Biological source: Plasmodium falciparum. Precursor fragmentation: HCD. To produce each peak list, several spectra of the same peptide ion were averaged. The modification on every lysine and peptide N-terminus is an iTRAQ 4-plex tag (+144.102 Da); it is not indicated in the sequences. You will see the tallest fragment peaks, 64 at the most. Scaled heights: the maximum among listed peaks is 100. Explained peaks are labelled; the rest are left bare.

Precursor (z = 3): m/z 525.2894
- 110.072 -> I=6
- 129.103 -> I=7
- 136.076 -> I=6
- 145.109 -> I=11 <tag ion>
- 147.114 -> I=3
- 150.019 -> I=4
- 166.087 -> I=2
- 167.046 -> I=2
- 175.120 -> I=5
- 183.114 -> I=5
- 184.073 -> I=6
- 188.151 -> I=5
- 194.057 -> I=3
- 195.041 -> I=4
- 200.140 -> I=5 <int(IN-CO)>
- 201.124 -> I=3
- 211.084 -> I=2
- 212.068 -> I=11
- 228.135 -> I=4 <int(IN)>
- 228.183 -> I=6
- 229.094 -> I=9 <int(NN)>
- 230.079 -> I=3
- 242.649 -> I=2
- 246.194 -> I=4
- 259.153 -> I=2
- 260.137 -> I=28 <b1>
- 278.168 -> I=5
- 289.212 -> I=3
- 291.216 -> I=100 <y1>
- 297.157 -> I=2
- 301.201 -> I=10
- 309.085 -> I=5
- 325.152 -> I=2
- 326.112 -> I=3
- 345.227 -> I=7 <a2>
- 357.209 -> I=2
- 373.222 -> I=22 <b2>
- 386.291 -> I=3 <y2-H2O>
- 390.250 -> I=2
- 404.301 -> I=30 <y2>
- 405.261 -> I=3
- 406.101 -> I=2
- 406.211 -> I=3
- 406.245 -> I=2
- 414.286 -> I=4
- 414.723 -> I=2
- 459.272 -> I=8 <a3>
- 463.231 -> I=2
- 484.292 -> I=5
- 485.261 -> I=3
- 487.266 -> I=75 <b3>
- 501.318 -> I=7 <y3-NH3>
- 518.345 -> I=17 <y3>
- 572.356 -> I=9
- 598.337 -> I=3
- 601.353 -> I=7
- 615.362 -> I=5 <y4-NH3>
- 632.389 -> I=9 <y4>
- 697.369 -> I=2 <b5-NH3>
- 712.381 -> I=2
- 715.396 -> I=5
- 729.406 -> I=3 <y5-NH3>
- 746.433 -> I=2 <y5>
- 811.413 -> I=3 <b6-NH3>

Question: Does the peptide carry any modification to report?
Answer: Nope.

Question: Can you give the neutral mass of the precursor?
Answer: 1572.846 Da; that is (m/z − 1.00728) times 3.

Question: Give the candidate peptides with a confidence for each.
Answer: DINLNNNNNIK
Reliability: very strong, 99%

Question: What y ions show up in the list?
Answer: y1, y2, y3, y4 and y5.

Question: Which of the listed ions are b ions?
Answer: b1, b2 and b3.